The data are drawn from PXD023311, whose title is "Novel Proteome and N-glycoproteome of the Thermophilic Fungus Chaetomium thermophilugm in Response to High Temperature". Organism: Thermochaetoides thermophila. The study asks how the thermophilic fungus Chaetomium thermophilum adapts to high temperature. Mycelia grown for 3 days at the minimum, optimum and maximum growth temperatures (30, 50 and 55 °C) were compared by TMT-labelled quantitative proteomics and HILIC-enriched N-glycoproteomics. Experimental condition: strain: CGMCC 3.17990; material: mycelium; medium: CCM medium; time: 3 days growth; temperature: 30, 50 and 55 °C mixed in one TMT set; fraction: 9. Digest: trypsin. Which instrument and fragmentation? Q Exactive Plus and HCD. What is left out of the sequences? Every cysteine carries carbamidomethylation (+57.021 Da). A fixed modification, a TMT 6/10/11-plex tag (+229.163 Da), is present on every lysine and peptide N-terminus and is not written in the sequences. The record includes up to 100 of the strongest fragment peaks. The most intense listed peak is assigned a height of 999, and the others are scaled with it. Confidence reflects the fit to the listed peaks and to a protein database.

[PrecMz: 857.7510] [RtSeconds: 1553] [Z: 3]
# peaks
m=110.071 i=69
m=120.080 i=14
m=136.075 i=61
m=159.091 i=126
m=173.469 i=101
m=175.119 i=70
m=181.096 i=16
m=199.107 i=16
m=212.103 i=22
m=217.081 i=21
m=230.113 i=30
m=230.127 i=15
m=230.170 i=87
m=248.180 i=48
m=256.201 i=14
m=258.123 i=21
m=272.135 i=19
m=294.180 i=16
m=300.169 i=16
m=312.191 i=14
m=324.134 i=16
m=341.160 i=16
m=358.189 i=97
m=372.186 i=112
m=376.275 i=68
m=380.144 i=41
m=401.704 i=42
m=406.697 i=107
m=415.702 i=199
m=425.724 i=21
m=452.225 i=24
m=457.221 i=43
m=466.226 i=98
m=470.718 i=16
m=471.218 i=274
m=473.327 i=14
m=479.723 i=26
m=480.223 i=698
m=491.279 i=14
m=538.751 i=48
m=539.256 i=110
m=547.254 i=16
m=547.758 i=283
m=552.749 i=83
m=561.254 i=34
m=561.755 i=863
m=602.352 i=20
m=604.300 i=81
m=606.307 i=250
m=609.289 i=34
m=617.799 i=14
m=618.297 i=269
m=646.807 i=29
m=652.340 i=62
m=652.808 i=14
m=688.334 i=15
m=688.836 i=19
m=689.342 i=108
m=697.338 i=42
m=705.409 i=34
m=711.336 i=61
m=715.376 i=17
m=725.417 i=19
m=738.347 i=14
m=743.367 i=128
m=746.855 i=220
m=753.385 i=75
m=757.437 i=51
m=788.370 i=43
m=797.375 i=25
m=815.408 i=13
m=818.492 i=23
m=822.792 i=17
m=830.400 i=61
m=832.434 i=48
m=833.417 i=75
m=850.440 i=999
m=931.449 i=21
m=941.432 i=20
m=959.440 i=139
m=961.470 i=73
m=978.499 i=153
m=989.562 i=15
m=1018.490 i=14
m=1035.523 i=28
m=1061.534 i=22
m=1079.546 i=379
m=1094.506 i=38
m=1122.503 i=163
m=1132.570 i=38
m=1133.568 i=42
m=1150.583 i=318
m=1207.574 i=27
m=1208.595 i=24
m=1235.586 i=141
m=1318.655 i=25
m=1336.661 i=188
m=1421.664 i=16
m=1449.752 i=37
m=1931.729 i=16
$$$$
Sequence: FNDHSEYLWATQPTLSYNR (confidence 99%)
PTMs: only the fixed ones
Mass error: -3.2 ppm
Observed mass: 2570.231 Da
Stretches of unproven order: F1-N2, Y17-N18
Explained peaks: immonium H = 110.071, immonium F = 120.080, immonium Y = 136.075, immonium W = 159.091, y1 = 175.119, int PT-18 = 181.096, int PT = 199.107, int TQ-18 = 212.103, int SE = 217.081, int TQ = 230.113, int WA-28 = 230.127, intact tag = 230.170, int WA = 258.123, y2-17 = 272.135, int PTL-18 = 294.180, int LW = 300.169, int PTL = 312.191, b4^2 = 372.186, int SEY = 380.144, b5-18^2 = 406.697, b5^2 = 415.702, y7^2 = 425.724, y3 = 452.225, b6-18^2 = 471.218, b6^2 = 480.223, b2 = 491.279, y4 = 539.256, b7-18^2 = 552.749, b7^2 = 561.755, b3 = 606.307, b8-18^2 = 609.289, b8^2 = 618.297, y5 = 652.340, b9^2 = 711.336, a4 = 715.376, b10-17^2 = 738.347, b4 = 743.367, b10^2 = 746.855, y6 = 753.385, b11-18^2 = 788.370, b11^2 = 797.375, b5 = 830.400, y7-18 = 832.434, y7-17 = 833.417, y7 = 850.440, a6 = 931.449, b6-18 = 941.432, b6 = 959.440, y8-17 = 961.470, y8 = 978.499, y9-18 = 1061.534, y9 = 1079.546, a7 = 1094.506, b7 = 1122.503, y10-18 = 1132.570, y10-18 M+1 = 1133.568, y10 = 1150.583, b8 = 1235.586, y11-18 = 1318.655, y11 = 1336.661, b9 = 1421.664, y12 = 1449.752